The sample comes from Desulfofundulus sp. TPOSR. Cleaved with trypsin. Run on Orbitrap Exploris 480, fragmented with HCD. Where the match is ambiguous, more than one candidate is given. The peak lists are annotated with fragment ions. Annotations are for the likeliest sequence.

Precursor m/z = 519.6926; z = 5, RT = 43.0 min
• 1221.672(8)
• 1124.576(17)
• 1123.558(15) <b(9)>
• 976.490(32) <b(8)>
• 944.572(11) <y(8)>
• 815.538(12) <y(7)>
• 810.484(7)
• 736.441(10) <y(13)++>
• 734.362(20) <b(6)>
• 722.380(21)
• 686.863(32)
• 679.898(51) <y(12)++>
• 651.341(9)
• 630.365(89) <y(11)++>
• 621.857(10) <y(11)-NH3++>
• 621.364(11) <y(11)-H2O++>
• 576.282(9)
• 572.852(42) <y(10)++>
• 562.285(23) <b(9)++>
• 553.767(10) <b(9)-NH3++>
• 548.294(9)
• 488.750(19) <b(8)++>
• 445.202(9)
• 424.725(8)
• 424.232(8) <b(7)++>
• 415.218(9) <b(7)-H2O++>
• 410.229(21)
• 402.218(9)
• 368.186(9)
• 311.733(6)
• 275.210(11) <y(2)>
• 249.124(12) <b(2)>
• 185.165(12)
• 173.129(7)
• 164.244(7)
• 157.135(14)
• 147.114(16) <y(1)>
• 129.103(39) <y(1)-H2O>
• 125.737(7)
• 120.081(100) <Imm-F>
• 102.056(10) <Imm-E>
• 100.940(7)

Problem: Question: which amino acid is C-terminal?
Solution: Lysine, i.e. K.

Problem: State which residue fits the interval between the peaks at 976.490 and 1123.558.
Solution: With a residue mass of 147.068, phenylalanine (F) matches the gap of 147.068.

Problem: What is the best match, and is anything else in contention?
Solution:
1. FTTRNNIEFIVDSLEKVEALKK | 99%

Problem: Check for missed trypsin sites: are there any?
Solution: Count: 3. Location: after R4, K16 and K21.

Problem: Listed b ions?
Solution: b2, b6, b7, b8 and b9.